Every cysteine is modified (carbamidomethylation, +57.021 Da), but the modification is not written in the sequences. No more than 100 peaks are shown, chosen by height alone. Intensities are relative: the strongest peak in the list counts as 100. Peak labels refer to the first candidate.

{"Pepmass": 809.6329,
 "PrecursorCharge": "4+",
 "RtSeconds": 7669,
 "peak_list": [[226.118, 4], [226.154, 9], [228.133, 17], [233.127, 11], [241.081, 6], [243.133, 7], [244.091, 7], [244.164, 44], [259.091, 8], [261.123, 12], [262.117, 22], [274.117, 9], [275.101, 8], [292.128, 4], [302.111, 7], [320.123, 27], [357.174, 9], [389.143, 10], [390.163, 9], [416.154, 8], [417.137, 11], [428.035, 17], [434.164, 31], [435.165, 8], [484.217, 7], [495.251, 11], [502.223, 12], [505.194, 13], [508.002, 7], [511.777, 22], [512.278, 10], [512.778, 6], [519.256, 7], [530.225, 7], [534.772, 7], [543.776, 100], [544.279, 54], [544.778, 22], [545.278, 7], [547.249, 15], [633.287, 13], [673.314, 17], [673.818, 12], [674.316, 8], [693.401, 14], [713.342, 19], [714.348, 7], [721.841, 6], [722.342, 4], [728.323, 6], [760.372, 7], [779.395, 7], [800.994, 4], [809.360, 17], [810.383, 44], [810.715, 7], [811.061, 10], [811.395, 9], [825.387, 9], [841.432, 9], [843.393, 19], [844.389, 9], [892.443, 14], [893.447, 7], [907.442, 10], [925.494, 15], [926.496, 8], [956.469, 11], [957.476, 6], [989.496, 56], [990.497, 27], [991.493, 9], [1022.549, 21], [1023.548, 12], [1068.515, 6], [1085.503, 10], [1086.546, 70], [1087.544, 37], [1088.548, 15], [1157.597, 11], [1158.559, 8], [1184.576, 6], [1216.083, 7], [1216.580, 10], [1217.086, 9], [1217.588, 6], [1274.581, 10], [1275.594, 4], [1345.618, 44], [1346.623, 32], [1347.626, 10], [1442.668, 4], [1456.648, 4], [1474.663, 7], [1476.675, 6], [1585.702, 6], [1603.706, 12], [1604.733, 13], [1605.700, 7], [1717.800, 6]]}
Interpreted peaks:
543.776 → y10^2+
1086.546 → y10
989.496 → y9
544.279 → y10^2+ 13C
244.164 → y2
1087.544 → y10 13C
434.164 → b4
320.123 → b3
990.497 → y9 13C
544.778 → y10^2+ 13C2
262.117 → internal FN
511.777 → y10-CH4SO^2+
1022.549 → y10-CH4SO
228.133 → internal NI
1088.548 → y10 13C2
925.494 → y9-CH4SO
547.249 → b5
892.443 → y8
633.287 → internal PYEDK
505.194 → internal PYED
1023.548 → y10-CH4SO 13C
261.123 → internal PY
233.127 → internal PY-CO
417.137 → b4-NH3
495.251 → y9^2+
512.278 → y10-CH4SO^2+ 13C
1216.580 → y22^2+ 13C
390.163 → internal EPY
991.493 → y9 13C2
357.174 → internal NIE
226.154 → y2-H2O
1217.086 → y22^2+ 13C2
259.091 → internal EE
435.165 → b4 13C
416.154 → b4-H2O
926.496 → y9-CH4SO 13C
1158.559 → y21-H2O^2+
1216.083 → y22^2+
534.772 → y10-H2O^2+
893.447 → y8 13C
530.225 → b5-NH3
545.278 → y10^2+ 13C3
519.256 → a5
302.111 → b3-H2O
243.133 → internal IE
241.081 → internal EE-H2O
512.778 → y10-CH4SO^2+ 13C2
1217.588 → y22^2+ 13C3
292.128 → a3
Interpretation: DGFNIEEPYEDKPDKTAEAPPSEAM(+15.99)TLPK (confidence 90%)
Modified residues: oxidation on M25
Chemical formula: C141H215N33O52S
Theoretical neutral mass: 3234.4915 Da
Error: +3.4 ppm
Cleavages seen: 8 of 28
Protein: Microtubule-associated protein (MAP2, F6Y384)
Species: Macaca mulatta
Residues whose order the peaks leave open: D1-F3, P8-A19, S22-L27, P28-K29

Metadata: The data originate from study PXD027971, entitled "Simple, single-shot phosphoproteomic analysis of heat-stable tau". The study covers Macaca mulatta and Rattus norvegicus. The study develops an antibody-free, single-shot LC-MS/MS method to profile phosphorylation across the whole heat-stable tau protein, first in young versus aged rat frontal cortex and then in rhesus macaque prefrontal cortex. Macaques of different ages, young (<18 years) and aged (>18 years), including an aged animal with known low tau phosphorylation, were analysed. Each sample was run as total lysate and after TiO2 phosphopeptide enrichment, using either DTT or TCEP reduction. Peptides were produced with trypsin as the protease. Tandem mass spectra were obtained on Q Exactive.